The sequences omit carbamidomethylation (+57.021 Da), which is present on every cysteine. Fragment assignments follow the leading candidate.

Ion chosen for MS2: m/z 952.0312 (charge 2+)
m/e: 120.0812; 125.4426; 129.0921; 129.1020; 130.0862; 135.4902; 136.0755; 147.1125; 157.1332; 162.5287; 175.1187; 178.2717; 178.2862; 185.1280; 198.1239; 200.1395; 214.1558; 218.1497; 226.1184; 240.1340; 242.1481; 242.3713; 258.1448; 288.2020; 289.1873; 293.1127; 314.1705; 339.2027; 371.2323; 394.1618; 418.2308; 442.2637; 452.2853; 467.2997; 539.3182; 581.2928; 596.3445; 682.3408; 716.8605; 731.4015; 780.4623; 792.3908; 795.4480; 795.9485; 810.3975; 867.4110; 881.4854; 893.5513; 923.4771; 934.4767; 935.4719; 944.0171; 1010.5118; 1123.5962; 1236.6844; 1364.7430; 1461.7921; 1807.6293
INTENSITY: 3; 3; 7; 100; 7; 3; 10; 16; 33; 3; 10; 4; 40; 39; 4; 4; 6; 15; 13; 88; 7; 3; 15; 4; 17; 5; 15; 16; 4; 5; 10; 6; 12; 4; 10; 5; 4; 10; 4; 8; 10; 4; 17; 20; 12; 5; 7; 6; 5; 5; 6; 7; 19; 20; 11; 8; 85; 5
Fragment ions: y1-H2O (129.1020) | y1-NH3 (130.0862) | imm Y (136.0755) | y1 (147.1125) | a2 (157.1332) | b2 (185.1280) | PQ-CO internal (198.1239) | y2-H2O (200.1395) | QL-CO internal (214.1558) | y2 (218.1497) | PQ internal (226.1184) | EK-H2O internal (240.1340) | QL internal (242.1481) | EK internal (258.1448) | y3 (289.1873) | YE internal (293.1127) | b3 (314.1705) | PQL internal (339.2027) | TYE internal (394.1618) | y4 (418.2308) | b4 (442.2637) | PQLL internal (452.2853) | KPQL internal (467.2997) | b5 (539.3182) | y5 (581.2928) | y6 (682.3408) | y13²⁺ (731.4015) | b7 (780.4623) | y7-H2O (792.3908) | y14²⁺ (795.4480) | y14²⁺ isotope (795.9485) | y7 (810.3975) | b8 (893.5513) | y8 (923.4771) | y9 (1010.5118) | y10 (1123.5962) | y11 (1236.6844) | y12 (1364.7430) | y13 (1461.7921)
Best hit: ALEKPQLLSLQTYEAAK (prob. 99%)
Molecular formula: C86H143N21O27 | Theoretical neutral mass: 1902.0462 Da | Mass error: +0.9 ppm | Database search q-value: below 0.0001 | Species: Mus musculus | Precursor neutral mass: 1902.048 Da

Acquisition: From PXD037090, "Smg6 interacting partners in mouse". The biological material was derived from Mus musculus. Proteolysis was carried out with trypsin. Peptides were fragmented with HCD and the spectra were recorded on LTQ Orbitrap Elite.